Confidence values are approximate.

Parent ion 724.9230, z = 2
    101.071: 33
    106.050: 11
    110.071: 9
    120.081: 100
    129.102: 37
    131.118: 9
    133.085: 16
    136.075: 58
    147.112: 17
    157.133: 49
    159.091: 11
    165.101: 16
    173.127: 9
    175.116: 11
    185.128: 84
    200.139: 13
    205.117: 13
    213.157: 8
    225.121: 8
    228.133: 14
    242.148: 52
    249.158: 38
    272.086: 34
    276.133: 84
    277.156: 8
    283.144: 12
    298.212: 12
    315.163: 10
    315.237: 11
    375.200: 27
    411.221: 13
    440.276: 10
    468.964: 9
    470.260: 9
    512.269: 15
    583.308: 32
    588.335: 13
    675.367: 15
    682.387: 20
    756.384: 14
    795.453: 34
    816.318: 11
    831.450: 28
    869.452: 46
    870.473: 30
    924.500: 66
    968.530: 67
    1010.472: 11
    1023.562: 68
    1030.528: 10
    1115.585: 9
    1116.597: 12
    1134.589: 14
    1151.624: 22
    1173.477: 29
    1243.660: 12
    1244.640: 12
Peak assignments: 147.112: y1 | 411.221: y3 | 512.269: y4 | 583.308: y5 | 795.453: y7 | 924.500: y8 | 1023.562: y9 | 1151.624: y10 | 185.128: b2 | 298.212: b3 | 129.102: y1-H2O | 1134.589: y10-NH3 | 157.133: a2 | 470.260: internal LQVE | 101.071: immonium Q | 136.075: immonium Y
Matches:
* ALLQVELVATTYK [99%]
Mods: none | Molecular formula: C67H113N15O20 | Monoisotopic mass: 1447.8286 Da | Share of listed intensity explained: 39% | Cleavages seen: 9 of 12 | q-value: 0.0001 | Taxon: Saccharomyces cerevisiae

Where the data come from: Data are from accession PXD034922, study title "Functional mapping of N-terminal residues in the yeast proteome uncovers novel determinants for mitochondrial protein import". Sample: Saccharomyces cerevisiae. Conditions of this sample: strain: BY4741; material: cells; genotype: NAT3-protein A tagged; treatment: bait Nat3p (NatB); extract: IgG affinity purification of translating ribosomes (sel-TRAP). Enzymatic digestion was performed using trypsin. Note that the data were acquired on Q Exactive with HCD fragmentation.